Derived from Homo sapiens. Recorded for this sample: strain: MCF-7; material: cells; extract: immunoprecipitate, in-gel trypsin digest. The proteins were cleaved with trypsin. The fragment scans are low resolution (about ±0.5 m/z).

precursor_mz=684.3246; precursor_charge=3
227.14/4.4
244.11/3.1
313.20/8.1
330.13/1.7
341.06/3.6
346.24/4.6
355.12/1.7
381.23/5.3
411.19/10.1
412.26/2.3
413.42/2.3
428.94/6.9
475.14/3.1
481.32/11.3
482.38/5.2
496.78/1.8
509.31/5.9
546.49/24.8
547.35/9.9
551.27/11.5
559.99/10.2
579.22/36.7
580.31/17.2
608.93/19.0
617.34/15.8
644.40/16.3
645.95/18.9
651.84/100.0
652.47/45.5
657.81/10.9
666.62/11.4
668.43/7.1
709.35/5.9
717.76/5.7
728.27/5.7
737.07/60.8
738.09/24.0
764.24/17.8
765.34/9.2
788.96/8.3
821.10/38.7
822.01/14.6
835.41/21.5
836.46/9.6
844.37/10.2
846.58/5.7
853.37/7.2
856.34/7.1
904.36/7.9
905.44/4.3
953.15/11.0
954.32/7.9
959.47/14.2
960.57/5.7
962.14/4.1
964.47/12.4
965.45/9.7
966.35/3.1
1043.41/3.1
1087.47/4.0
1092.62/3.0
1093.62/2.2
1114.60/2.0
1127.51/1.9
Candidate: SRS(+79.97)PAPPADKEAFAAEAQK (prob. 95%)
Mods: phosphorylation on S3 | Formula: C85H136N25O32P | Monoisotopic mass: 2049.9521 Da | Cleavages seen: 12 of 18 | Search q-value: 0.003 | Source protein: Nuclear receptor corepressor 2 (NCOR2, Q9Y618) | Organism: Homo sapiens | Residues the ladder does not order: S1-R2, P4-A5, P6-A8, A17-Q18
Peaks accounted for: 346.24 = y3, 475.14 = y4, 617.34 = y6, 835.41 = y8, 964.47 = y9, 1092.62 = y10, 737.07 = y14^2, 821.10 = y16^2, 244.11 = b2, 411.19 = b3, 579.22 = b5, 844.37 = b8, 959.47 = b9, 1087.47 = b10, 608.93 = b11^2, 644.40 = b12^2, 717.76 = b13^2, 788.96 = b15^2, 853.37 = b16^2, 953.15 = b18^2, 227.14 = b2-17, 313.20 = b3-98, 481.32 = b5-98, 559.99 = b11-98^2, 551.27 = a5, 651.84 = prec-98^3, 412.26 = b3 M+1, 580.31 = b5 M+1, 836.46 = y8 M+1, 960.57 = b9 M+1, 965.45 = y9 M+1, 1093.62 = y10 M+1